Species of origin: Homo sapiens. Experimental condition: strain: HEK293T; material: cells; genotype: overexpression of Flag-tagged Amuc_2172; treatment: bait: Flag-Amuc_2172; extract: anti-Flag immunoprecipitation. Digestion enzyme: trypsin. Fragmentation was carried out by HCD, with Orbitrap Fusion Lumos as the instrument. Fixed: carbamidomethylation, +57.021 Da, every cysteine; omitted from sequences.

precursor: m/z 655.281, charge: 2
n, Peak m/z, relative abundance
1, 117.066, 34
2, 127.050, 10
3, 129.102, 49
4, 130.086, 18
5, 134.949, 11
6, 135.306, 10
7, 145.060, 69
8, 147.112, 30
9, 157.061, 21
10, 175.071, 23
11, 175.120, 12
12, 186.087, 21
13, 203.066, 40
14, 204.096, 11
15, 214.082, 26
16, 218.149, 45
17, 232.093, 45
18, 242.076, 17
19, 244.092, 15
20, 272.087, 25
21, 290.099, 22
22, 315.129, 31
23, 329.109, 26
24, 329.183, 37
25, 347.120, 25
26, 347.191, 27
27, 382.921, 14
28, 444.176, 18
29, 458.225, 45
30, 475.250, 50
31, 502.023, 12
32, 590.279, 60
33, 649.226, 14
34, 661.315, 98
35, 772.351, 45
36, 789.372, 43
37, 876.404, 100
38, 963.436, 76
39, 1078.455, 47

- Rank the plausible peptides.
  SGSDSSQADQEAK [99%]

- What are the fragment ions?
  117.066 -> a2; 127.050 -> b2-H2O; 129.102 -> y1-H2O; 130.086 -> y1-NH3; 145.060 -> b2; 147.112 -> y1; 157.061 -> int SS-H2O; 175.071 -> int SS; 203.066 -> int SD; 204.096 -> a3; 214.082 -> b3-H2O; 218.149 -> y2; 232.093 -> b3; 244.092 -> int DQ; 272.087 -> int SDS-H2O; 290.099 -> int SDS; 315.129 -> int QAD; 329.109 -> b4-H2O; 329.183 -> y3-H2O; 347.120 -> b4; 347.191 -> y3; 458.225 -> y4-NH3; 475.250 -> y4; 590.279 -> y5; 661.315 -> y6; 772.351 -> y7-NH3; 789.372 -> y7; 876.404 -> y8; 963.436 -> y9; 1078.455 -> y10

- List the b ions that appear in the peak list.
  b2, b3 and b4.

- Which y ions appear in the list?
  y1, y2, y3, y4, y5, y6, y7, y8, y9 and y10.